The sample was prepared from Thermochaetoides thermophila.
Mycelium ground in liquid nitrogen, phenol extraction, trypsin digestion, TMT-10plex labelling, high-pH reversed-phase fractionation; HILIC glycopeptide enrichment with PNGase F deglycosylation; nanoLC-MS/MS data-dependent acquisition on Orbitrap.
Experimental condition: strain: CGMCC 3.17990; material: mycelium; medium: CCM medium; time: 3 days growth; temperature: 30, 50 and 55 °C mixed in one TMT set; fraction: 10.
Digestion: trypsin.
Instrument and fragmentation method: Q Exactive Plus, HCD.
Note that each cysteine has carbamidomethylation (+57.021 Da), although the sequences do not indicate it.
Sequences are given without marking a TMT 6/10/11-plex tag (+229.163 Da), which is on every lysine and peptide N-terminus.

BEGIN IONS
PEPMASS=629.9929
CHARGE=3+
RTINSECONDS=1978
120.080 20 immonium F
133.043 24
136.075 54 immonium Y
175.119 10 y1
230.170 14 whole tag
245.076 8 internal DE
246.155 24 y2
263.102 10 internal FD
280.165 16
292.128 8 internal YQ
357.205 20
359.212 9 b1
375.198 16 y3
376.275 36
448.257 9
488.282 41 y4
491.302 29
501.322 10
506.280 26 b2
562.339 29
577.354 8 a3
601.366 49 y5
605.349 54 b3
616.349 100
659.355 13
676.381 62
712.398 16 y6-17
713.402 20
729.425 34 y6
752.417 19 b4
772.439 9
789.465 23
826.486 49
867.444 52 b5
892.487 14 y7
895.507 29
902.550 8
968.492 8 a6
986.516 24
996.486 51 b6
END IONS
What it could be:
#1 EFVFDEYQILEAR, 99%
Precursor mass error: -2.6 ppm; Bond coverage: 12 of 12; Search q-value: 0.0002; Neutral mass: 1886.957 Da; Order not shown by the fragments: none
Likely interfering peptide: SALDPLCLLNADK, 3+, precursor 630.02. Ions: 376.28 y1, 491.30 y2, 501.32 b3, 562.34 y3, 616.35 b4, 676.38 y4, 713.40 b5, 789.47 y5, 826.49 b6, 902.55 y6, 986.52 b7